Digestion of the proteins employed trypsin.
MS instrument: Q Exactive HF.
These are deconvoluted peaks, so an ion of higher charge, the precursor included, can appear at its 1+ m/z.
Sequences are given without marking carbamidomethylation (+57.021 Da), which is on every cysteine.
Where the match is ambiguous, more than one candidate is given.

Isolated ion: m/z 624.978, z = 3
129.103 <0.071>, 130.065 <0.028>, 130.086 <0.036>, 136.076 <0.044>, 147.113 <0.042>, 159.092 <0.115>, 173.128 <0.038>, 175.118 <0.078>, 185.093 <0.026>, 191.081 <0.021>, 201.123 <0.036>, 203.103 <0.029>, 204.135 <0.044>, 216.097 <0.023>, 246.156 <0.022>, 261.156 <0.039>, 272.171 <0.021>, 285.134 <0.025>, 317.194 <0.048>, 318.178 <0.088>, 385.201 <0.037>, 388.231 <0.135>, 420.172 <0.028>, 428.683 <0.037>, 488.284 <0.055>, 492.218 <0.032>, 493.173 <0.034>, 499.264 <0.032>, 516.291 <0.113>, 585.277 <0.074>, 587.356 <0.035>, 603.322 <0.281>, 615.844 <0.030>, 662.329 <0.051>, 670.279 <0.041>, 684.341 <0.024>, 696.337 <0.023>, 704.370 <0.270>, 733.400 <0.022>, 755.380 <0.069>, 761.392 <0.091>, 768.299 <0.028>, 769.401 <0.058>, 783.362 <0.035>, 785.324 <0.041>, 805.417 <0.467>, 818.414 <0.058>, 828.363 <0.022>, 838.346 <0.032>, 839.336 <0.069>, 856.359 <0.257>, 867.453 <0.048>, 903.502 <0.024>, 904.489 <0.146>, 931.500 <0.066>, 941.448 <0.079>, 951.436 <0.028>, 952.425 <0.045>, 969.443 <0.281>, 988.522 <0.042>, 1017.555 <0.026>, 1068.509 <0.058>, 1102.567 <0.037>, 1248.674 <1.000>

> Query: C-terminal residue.
It is arginine (R).

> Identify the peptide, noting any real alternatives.
WSSGHTEAIVTTSQAAAR
Estimated confidence: 99%

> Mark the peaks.
805.417 = y_8; 603.322 = y_6; 969.443 = b_9; 704.370 = y_7; 856.359 = b_8; 904.489 = y_9; 388.231 = y_4; 159.092 = immonium W; 516.291 = y_5; 941.448 = a_9; 175.118 = y_1; 585.277 = b_11^2; 1068.509 = b_10; 317.194 = y_3; 785.324 = b_7; 173.128 = internal-VT-CO; 428.683 = b_8^2; 201.123 = internal-VT; 838.346 = b_8-H2O; 499.264 = y_5-NH3; 203.103 = internal-TT; 951.436 = b_9-H2O; 185.093 = internal-TT-H2O; 216.097 = internal-SQ; 828.363 = a_8; 246.156 = y_2

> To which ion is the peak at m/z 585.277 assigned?
The peak at m/z 585.277 is b_11^2: the first 11 residues (WSSGHTEAIVT), charge 2+.

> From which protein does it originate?
Gamma-glutamyl phosphate reductase (proA3, A0ABY3ZBM5), residues 342 to 359.